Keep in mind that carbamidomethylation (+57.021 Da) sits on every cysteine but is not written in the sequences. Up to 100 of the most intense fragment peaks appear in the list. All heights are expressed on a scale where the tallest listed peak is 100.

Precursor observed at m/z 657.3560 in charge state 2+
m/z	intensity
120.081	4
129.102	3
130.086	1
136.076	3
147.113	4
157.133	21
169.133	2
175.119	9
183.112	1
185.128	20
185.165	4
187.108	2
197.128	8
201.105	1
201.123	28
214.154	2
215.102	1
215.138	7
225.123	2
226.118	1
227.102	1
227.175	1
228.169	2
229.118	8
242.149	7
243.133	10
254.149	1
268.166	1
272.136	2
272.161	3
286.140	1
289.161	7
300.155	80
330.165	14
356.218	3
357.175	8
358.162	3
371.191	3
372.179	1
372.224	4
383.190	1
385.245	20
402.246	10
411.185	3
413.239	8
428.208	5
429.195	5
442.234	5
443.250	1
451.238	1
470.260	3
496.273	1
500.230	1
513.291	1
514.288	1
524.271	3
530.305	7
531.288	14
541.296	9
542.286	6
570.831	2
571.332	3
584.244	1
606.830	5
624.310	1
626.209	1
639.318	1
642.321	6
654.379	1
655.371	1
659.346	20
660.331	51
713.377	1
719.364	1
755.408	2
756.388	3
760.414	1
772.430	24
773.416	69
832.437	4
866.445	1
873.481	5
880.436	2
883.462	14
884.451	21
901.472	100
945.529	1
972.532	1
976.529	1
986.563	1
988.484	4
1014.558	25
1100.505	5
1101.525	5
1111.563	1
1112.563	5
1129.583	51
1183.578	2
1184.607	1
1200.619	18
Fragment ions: y7 901.472, b3 300.155, y6 773.416, y9 1129.583, y5 660.331, int(DI-CO) 201.123, y8 1014.558, a2 157.133, y7-NH3 884.451, b2 185.128, a4 385.245, y10 1200.619, y7-H2O 883.462, y4 531.288, int(IE) 243.133, y3 402.246, b5 541.296, y1 175.119, b4 413.239, int(DI) 229.118, int(DIQ) 357.175, int(IQ) 242.149, y2 289.161, int(IE-CO) 215.138, y5-H2O 642.321, y7-H2O(2+) 442.234, y9-NH3 1112.563, int(QIE) 371.191, b5-NH3 524.271, int(DIQI) 470.260, a3 272.161, y6-NH3 756.388, int(IQ-CO) 214.154, y6-H2O 755.408, int(IE-H2O) 225.123, y2-NH3 272.136, y7(2+) 451.238, b6 654.379, int(IEQ(deam)) 372.179, y9-H2O 1111.563
Candidate: LADIQIEQ(deam)LNR
ID confidence: 99%
Not ruled out: none found
Modifications: deamidation on Q8
Formula: C56H96N16O20
Mass error: -0.9 ppm
Backbone bonds with an ion: 10 of 10
Measured neutral mass: 1312.697 Da

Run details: Species of origin: Homo sapiens. Sample details: run type: fraction series; strain: HEK293; material: cells; fraction: 07. Proteins were proteolysed with trypsin. MS2 fragmentation method: HCD.